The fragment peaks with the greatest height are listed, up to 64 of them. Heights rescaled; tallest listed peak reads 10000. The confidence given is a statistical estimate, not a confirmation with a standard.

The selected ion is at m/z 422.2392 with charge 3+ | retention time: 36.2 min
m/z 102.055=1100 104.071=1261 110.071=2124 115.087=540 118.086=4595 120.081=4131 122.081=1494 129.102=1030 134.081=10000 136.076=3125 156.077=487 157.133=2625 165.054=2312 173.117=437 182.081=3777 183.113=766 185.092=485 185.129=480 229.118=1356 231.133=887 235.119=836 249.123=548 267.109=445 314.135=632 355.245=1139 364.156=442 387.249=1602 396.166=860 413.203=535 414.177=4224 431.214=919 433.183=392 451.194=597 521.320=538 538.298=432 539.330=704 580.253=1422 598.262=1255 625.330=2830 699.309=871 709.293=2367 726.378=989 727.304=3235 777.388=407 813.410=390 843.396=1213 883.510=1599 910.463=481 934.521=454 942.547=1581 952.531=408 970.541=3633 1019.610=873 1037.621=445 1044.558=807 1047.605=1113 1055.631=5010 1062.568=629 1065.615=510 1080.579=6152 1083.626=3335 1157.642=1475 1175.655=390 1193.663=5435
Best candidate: LALGRRTDSLY, almost certain
Molecular formula: C55H93N17O17; Monoisotopic mass: 1263.6935 Da; Backbone bonds with an ion: 4 of 10; Neutral mass: 1263.696 Da; Order not fixed by the main ion series: L1-A2, L3-D8
Peak identities: imm. Y = 136.076; a2 = 157.133; y1 = 182.081; b2 = 185.129; b8 = 883.510; a9 = 942.547; b9-H2O = 952.531; b9 = 970.541; a10 = 1055.631; y9-H2O = 1062.568; b10-H2O = 1065.615; y9 = 1080.579; b10 = 1083.626

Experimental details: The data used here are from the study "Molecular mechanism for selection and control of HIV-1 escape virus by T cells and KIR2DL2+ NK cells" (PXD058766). Species listed for the study: Homo sapiens and Human immunodeficiency virus 1. Conditions of this sample: strain: CD4.221-C*12:02; material: B lymphoblastoid cells; treatment: HIV-1 NL4-3 PolV472A infection; genotype: virus Pol V472A mutant; time: 3 days post infection; extract: HLA class I peptides (W6/32 immunoprecipitation); fraction: odd fraction pool. Digestion protocol: none (no protease). Note that the instrument was Q Exactive HF.